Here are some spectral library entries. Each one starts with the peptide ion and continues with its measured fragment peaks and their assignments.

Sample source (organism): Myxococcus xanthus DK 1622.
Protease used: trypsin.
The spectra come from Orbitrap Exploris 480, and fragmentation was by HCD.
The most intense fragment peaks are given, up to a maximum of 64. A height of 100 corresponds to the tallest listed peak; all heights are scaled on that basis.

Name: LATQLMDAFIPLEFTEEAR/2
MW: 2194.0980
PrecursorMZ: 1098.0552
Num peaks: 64
286.177 2 b3
301.151 5 int(ATQ)
303.204 2
343.197 4 int(TQL)
375.200 3 y3
385.291 4
396.225 7 b4-H2O
414.235 13 b4
481.221 4
482.298 2
487.235 4
488.226 3
499.325 4 a5
509.307 3 b5-H2O
510.303 3
527.320 8 b5
589.269 4
605.295 3 y5
606.288 2
630.376 2
640.346 4 b6-H2O
642.302 3
658.361 3 b6
731.340 3
752.363 6 y6
753.357 3
773.381 3 b7
774.390 4
827.412 3 b8-NH3
844.428 5 b8
846.428 4
847.415 2
861.448 3
878.423 5
879.415 4
882.402 4
973.500 4 b9-H2O
974.493 6
990.160 2
991.484 10 b9
992.502 7
994.480 4 y8
1086.565 2 b10-H2O
1087.554 3 b10-NH3
1090.047 4
1091.537 93 y9
1091.846 4
1092.540 100 y9 iso1
1104.583 4 b10
1105.597 4
1204.633 21 y10
1205.626 28 y10 iso1
1351.687 14 y11
1352.695 31
1422.732 11 y12
1423.725 21
1537.748 14 y13
1538.760 37
1668.800 9 y14
1669.802 36
1670.779 23
1671.817 7
1781.898 5 y15
1782.876 16
Estimated confidence: 99%

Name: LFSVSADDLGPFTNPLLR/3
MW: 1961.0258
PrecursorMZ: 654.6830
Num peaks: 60
261.160 15 b2
263.141 6
272.162 6
273.120 6
277.154 23
330.181 10 b3-H2O
348.190 8 b3
371.230 6
375.197 8
401.717 7
402.220 13
402.715 7
424.224 23
466.733 7
478.720 8
479.280 26 y8++
495.301 6
498.343 31 y4
503.266 15
507.800 8
515.737 6
521.311 6
560.278 100
572.343 8
573.340 9
611.824 6
612.383 19 y5
652.790 11
659.347 55
665.310 10
676.354 8
683.318 10
696.383 12
696.886 12
713.430 31 y6
731.907 8
732.402 19
745.411 8
776.420 8
788.449 9
802.053 13
802.429 17
803.430 23
822.404 42
835.386 14 b8
845.474 9
860.498 18 y7
869.398 13
875.457 10
895.994 11
896.552 8
931.515 6
953.405 9
957.559 42 y8
1007.493 13
1014.573 35 y9
1066.478 7
1141.508 16
1158.694 6
1177.305 6
Estimated confidence: 99%

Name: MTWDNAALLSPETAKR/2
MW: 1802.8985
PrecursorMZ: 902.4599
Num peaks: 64
300.156 7
316.156 7
333.192 37
385.137 10
401.163 8 b3-H2O
403.154 12
417.199 6
458.152 8
476.164 9
486.219 12
488.238 9
533.308 9
534.203 12 b4
571.231 8
587.176 9
589.240 11
605.203 10
611.283 14
635.858 7 y12++
642.265 9
656.281 7
660.281 12
674.271 7
700.279 12
701.267 6 b6-H2O
701.397 53 y6
702.256 13 b6-NH3
718.293 13
719.280 18 b6
753.301 10
755.332 8
759.404 66
771.310 26
773.283 14
786.413 18 y14++
787.406 8
788.427 100 y7
789.318 30
789.444 23
836.389 26
836.937 7 y15++
837.424 10
866.389 8
874.418 8
884.399 22
886.393 11
893.449 10 parent-H2O++
893.947 21 parent-NH3++
895.430 7
904.417 38
971.480 14
1014.594 66 y9
1048.469 96
1085.632 69 y10
1156.669 28 y11
1196.579 10
1270.714 23 y12
1274.573 11
1343.585 11
1361.594 12
1385.734 21 y13
1446.675 13
1474.681 45
1660.754 14
Estimated confidence: 99%

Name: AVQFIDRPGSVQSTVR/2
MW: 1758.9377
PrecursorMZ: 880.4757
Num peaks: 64
256.167 4
257.158 2 y2-NH3
273.192 5
299.171 13 b3
313.186 2
370.208 3
384.224 9
404.250 2
438.271 3
446.237 5 b4
455.299 3
466.264 2
483.293 5
535.294 2 y10-NH3++
540.323 2
543.804 100 y10++
606.312 2
623.351 3
674.356 2 b6
731.398 2 y13++
735.363 3 b14-NH3++
736.439 3
744.377 5
753.375 2
754.454 2
762.379 2
765.387 2
779.887 2
786.908 3 y14-NH3++
795.427 2 y14++
830.449 9 b7
849.402 4
858.464 10
858.953 10
859.973 5
862.948 4
863.426 3
865.478 3
871.474 15 parent-H2O++
871.966 24 parent-NH3++
920.430 6
930.496 19 y9
1007.462 26
1069.577 3 y10-NH3
1120.542 10
1170.622 3 b11
1184.604 7 y11-NH3
1221.604 8
1260.616 3
1278.616 47
1279.638 3
1297.660 5 y12-NH3
1298.687 6 b12
1299.662 3
1377.688 17
1385.759 2
1444.769 4 y13-NH3
1486.729 3
1557.857 3
1558.829 2
1572.822 2 y14-NH3
1576.782 2
1585.828 11 b15
1603.861 2
Estimated confidence: 99%